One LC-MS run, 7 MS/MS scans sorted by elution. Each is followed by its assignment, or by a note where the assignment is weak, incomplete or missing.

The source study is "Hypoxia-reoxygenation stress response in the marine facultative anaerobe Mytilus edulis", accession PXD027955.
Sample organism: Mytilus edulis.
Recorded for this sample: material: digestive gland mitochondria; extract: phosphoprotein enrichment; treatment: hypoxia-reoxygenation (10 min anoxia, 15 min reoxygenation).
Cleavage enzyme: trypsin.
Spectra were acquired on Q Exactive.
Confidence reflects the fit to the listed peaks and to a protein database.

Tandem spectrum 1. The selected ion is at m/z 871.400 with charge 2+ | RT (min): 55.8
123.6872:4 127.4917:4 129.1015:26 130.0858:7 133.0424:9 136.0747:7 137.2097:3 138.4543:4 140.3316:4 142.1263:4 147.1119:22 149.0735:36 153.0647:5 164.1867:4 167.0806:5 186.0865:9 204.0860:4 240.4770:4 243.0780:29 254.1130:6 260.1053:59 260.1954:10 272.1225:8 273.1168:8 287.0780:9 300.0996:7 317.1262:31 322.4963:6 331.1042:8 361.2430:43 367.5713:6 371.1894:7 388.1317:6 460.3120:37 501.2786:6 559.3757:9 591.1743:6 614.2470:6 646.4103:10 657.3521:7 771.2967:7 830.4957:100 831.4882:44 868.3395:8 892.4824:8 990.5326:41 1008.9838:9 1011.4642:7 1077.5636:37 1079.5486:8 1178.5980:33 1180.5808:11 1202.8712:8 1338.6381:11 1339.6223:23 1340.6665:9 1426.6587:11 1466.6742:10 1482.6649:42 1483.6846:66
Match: MQGSC(+57.02)TSC(+57.02)PSSVVTLK (almost certain)
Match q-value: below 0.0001
Marked peaks:
y8	830.4957
b2	260.1053
y3	361.2430
y9	990.5326
y4	460.3120
y10	1077.5636
y11	1178.5980
b3	317.1262
b2-NH3	243.0780
y1-H2O	129.1015
y1	147.1119
y12	1338.6381
y6	646.4103
y2	260.1954
Imm-C(cam)	133.0424
y5	559.3757
internal QG	186.0865
internal QGS	273.1168
internal PSS	272.1225
internal PSSV	371.1894
y1-NH3	130.0858
b3-NH3	300.0996
internal PSS-H2O	254.1130

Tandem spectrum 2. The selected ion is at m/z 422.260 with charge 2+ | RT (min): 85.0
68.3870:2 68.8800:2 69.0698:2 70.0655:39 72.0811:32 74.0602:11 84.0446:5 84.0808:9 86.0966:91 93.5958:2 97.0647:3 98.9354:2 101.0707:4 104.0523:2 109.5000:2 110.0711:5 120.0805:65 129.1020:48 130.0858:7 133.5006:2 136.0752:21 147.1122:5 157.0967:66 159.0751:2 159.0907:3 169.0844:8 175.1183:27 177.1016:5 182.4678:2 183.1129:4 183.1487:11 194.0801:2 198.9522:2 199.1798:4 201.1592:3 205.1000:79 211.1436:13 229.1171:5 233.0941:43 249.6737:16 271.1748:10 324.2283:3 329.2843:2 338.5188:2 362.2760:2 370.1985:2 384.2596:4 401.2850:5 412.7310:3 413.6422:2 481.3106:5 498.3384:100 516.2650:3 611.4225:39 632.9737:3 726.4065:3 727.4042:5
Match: TMLPLLR (about even)
Marked peaks:
y4	498.3384
Imm-L/I	86.0966
a2	205.1000
b2	233.0941
Imm-P	70.0655
y5	611.4225
y1	175.1183
y4^2	249.6737
internal LP	211.1436
internal LP-CO	183.1487
a1	74.0602
y2-NH3	271.1748
y3	401.2850
y4-NH3	481.3106
y3-NH3	384.2596
internal LPL	324.2283
Imm-M	104.0523

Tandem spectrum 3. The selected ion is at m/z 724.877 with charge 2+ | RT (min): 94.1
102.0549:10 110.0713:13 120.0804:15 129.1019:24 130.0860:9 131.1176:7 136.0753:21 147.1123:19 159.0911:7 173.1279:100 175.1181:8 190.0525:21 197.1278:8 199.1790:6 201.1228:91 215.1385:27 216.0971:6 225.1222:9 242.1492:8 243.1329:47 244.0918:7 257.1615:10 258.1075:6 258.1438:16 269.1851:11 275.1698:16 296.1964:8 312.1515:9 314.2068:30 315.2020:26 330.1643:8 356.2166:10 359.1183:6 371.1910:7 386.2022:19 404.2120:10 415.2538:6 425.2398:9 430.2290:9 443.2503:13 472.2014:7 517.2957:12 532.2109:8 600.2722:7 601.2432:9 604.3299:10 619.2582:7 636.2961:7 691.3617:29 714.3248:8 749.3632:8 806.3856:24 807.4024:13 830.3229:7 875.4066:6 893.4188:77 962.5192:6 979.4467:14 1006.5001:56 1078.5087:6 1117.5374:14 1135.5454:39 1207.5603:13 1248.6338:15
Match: TVIETEC(+57.02)SQLIR (about even)
Marked peaks:
a2	173.1279
b2	201.1228
y8	1006.5001
y9	1135.5454
b3	314.2068
y10	1248.6338
y9-H2O	1117.5374
b4	443.2503
Imm-E	102.0549
b4-H2O	425.2398
b3-H2O	296.1964
y1	175.1181
a4	415.2538

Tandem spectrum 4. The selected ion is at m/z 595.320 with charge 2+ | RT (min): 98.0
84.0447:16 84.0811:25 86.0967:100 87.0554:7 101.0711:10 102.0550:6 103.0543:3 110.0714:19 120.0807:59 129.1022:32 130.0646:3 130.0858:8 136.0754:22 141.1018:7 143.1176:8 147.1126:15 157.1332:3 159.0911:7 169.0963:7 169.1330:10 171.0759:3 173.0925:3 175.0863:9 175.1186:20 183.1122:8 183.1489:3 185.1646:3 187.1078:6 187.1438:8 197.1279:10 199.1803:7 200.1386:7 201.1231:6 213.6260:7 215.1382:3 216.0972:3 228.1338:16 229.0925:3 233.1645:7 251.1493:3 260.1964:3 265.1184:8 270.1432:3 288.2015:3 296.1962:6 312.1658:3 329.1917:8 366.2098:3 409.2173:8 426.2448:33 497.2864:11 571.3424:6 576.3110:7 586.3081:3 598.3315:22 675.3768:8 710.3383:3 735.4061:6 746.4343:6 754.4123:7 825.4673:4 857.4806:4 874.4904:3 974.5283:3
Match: not identified

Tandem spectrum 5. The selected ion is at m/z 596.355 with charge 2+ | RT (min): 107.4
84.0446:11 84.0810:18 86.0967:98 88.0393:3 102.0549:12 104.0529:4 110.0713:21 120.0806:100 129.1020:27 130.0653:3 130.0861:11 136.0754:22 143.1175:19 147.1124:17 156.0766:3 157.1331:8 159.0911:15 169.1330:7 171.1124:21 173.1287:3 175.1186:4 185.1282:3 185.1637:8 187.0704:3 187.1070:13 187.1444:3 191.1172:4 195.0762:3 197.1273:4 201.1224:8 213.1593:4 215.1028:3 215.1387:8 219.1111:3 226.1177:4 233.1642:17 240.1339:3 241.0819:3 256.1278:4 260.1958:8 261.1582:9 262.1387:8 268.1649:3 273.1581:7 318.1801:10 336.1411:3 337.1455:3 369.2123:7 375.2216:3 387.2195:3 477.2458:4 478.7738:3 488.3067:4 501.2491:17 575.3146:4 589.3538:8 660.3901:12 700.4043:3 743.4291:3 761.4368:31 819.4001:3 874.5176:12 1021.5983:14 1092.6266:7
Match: no reliable match

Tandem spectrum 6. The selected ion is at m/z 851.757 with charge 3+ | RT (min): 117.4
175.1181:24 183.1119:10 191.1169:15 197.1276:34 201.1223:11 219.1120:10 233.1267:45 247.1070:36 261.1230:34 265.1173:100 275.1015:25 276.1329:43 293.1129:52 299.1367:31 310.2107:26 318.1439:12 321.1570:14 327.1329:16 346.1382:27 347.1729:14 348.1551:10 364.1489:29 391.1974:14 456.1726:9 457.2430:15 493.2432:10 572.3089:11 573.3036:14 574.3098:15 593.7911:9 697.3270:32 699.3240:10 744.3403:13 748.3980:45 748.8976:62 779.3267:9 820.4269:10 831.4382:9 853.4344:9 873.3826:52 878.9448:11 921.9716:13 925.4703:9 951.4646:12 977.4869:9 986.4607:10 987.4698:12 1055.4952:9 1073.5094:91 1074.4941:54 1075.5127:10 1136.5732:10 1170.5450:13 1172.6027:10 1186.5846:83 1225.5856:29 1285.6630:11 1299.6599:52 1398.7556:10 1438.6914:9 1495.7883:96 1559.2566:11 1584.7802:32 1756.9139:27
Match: no confident match

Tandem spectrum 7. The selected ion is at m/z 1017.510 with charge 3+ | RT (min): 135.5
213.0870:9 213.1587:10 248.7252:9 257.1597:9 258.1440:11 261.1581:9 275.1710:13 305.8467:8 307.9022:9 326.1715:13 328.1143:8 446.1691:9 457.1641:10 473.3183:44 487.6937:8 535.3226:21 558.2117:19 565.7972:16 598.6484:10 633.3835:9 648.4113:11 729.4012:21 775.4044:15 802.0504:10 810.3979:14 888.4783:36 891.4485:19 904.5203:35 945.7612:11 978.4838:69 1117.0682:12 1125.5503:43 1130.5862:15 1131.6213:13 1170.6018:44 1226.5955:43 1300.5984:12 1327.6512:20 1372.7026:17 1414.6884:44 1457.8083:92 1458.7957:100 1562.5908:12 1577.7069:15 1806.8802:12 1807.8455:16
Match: DPILQHAIQNIETYSTTFSSSEDGIKR (almost certain)
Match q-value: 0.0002; Species: Mytilus edulis
Marked peaks:
y9	978.4838
y4	473.3183
y13	1414.6884
y10	1125.5503
y11	1226.5955
b8	888.4783
y12	1327.6512
y8	891.4485
b12	1372.7026
b10^2	565.7972
y16	1807.8455
b10	1130.5862
b7	775.4044
b14-NH3^2	810.3979
b3	326.1715
b16-H2O	1806.8802
b2	213.0870